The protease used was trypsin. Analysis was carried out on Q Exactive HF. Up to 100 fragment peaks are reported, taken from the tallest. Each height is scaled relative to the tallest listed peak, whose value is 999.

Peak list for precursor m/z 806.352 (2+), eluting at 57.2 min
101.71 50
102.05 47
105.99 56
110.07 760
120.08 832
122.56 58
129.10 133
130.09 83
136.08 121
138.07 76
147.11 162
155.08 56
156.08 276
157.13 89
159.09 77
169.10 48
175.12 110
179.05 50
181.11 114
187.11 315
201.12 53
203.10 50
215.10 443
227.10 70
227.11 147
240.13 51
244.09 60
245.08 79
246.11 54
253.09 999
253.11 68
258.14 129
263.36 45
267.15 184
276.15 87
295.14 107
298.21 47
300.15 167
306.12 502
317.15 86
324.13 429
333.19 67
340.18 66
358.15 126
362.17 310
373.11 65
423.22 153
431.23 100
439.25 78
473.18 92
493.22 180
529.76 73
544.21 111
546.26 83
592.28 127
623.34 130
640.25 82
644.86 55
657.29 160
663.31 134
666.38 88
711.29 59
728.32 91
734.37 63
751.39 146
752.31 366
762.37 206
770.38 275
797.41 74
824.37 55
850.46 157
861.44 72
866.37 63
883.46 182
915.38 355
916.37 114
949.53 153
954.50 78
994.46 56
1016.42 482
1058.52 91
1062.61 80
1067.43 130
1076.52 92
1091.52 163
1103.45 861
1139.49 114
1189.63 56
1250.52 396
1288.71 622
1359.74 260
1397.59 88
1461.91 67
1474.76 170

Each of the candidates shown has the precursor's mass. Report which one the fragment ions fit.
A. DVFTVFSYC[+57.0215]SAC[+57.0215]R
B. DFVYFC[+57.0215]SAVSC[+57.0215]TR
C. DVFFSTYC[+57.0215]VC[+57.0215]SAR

C: DVFFSTYC[+57.0215]VC[+57.0215]SAR. Matched fragment ions of the b and y series: 6 for A, 3 for B and 12 for C.

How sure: very strong
Peak labels: 120.08 -> Imm-F, 136.08 -> Imm-Y, 175.12 -> y1, 187.11 -> a2, 215.10 -> b2, 333.19 -> y3, 362.17 -> b3, 493.22 -> y4, 592.28 -> y5, 752.31 -> y6, 915.38 -> y7, 1016.42 -> y8, 1103.45 -> y9, 1250.52 -> y10, 1397.59 -> y11